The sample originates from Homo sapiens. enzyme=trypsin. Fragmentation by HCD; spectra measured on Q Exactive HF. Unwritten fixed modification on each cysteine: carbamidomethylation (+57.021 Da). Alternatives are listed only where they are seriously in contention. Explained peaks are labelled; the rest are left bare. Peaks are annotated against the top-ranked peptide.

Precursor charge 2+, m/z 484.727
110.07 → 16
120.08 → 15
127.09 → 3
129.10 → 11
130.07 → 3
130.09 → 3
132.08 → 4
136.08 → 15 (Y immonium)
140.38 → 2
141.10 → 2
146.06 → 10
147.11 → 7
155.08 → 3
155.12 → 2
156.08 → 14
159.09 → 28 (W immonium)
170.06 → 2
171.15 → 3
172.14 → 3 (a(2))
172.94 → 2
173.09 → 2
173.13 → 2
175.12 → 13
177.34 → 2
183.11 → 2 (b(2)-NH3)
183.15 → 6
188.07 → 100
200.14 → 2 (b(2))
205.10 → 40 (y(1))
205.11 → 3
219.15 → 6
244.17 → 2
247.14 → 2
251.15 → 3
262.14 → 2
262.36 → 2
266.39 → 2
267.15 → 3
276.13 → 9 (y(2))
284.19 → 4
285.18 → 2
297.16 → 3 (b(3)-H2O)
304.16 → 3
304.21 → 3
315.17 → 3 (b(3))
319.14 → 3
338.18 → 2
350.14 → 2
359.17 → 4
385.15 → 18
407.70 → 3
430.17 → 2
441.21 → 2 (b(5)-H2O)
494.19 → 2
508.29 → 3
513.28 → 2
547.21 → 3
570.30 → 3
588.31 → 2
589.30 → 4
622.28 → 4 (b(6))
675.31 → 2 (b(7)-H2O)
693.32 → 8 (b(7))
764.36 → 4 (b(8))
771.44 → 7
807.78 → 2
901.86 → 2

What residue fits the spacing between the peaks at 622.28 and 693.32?
The distance between the peaks is 71.04, which fits the residue mass of alanine (A), 71.04.

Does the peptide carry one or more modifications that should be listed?
None to report.

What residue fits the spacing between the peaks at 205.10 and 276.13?
The spacing comes out at 71.03. That corresponds to alanine (A), residue mass 71.04.

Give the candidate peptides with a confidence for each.
1. KADGSYAAW, almost certain

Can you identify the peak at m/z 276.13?
m/z 276.13 is identified as y(2), representing the last 2 residues (AW), charge 1+.

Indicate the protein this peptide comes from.
Complement C4-A (C4A, P0C0L4), residues 1061 to 1069; the same sequence is also encoded elsewhere (other genes: 1).

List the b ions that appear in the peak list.
b2, b3, b6, b7 and b8.

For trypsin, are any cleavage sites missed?
After K1; 1 in total.